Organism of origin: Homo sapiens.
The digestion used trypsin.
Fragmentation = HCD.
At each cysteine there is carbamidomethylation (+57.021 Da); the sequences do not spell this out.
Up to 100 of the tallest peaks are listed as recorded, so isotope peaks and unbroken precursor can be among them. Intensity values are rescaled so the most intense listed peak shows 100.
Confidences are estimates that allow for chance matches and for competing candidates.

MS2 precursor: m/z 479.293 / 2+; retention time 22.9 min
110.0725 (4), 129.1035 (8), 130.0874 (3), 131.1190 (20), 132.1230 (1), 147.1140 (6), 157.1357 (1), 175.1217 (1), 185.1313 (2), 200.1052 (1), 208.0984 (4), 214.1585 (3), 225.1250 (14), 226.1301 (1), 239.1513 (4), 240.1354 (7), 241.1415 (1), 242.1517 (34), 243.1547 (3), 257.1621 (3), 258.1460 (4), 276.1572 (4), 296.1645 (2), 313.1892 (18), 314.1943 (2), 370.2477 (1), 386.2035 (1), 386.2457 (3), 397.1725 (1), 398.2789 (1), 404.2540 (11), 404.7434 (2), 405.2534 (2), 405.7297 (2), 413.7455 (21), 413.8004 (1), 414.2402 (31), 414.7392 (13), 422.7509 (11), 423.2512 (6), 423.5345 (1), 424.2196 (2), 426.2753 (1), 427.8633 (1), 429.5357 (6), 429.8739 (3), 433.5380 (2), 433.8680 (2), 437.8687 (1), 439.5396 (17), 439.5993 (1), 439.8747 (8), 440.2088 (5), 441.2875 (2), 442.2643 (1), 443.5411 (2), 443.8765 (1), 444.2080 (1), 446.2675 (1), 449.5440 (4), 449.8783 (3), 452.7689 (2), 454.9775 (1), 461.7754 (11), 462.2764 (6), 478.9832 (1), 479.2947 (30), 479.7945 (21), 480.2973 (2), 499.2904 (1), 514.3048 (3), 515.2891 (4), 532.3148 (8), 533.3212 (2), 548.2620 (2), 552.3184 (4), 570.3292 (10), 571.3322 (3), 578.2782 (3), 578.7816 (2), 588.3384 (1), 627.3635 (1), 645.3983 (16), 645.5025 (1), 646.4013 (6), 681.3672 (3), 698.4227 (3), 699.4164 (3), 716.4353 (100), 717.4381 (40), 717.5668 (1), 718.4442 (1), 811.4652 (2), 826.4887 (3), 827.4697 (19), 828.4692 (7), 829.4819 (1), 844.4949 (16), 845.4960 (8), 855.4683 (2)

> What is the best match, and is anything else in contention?
IQALQKEK
How sure: confident

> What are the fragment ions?
129.1035: y1-18, 130.0874: y1-17, 147.1140: y1, 157.1357: internal-AL-28, 185.1313: internal-AL, 200.1052: internal-QA, 214.1585: a2, 225.1250: b2-17, 226.1301: b2-17+i, 242.1517: b2, 243.1547: b2+i, 257.1621: internal-QK, 258.1460: y2-18, 276.1572: y2, 296.1645: b3-17, 313.1892: b3, 314.1943: b3+i, 370.2477: internal-LQK, 386.2035: internal-QKE, 386.2457: y3-18, 398.2789: a4, 404.2540: y3, 405.2534: y3+i, 413.7455: y7-18^2, 414.2402: y7-17^2, 414.7392: y7-17^2+i, 422.7509: y7^2, 423.2512: y7^2+i, 426.2753: b4, 441.2875: internal-ALQK, 479.2947: parent^2, 479.7945: parent^2+i, 480.2973: parent^2+2i, 499.2904: internal-LQKE, 514.3048: y4-18, 515.2891: y4-17, 532.3148: y4, 533.3212: y4+i, 645.3983: y5, 646.4013: y5+i, 698.4227: y6-18, 716.4353: y6, 717.4381: y6+i, 718.4442: y6+2i, 811.4652: b7, 826.4887: y7-18, 827.4697: y7-17, 828.4692: y7-17+i, 844.4949: y7, 845.4960: y7+i

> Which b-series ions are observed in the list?
b2, b3, b4 and b7.

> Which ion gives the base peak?
m/z 716.4353 is due to y6, that is, the last 6 residues (ALQKEK), charge 1+.

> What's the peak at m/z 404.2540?
m/z 404.2540 is identified as y3, representing the last 3 residues (KEK), charge 1+.